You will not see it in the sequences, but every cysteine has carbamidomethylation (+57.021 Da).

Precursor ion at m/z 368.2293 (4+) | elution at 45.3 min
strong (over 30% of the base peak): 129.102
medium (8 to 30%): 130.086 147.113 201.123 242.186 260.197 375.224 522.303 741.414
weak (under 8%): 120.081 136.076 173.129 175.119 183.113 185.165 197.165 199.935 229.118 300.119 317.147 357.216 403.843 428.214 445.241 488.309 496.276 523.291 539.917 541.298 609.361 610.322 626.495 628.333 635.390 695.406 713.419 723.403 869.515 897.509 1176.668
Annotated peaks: 147.113 = y1, 260.197 = y2, 375.224 = y3, 488.309 = y4, 242.186 = b2, 541.298 = b5, 869.515 = b8, 129.102 = y1-H2O, 130.086 = y1-NH3, 357.216 = y3-H2O, 523.291 = b5-H2O, 300.119 = internal-PSD, 428.214 = internal-KPSD, 628.333 = internal-PSDKIS
Candidates: {"IKPSDKISLLDLK": "confident, 99%"}
Calculated mass: 1468.8865 Da | Bond coverage: 7 of 12 | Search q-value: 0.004 | Source protein: Aconitate hydratase, mitochondrial (A0A3Q0KGR3) | Precursor neutral mass: 1468.888 Da

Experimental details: The specimen is from Schistosoma mansoni. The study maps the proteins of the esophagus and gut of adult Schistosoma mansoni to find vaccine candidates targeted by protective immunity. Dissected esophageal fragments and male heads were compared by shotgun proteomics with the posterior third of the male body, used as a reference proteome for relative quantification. Recorded for this sample: material: esophageal fragment; time: adult, 45 days after mouse infection. The protease here was trypsin.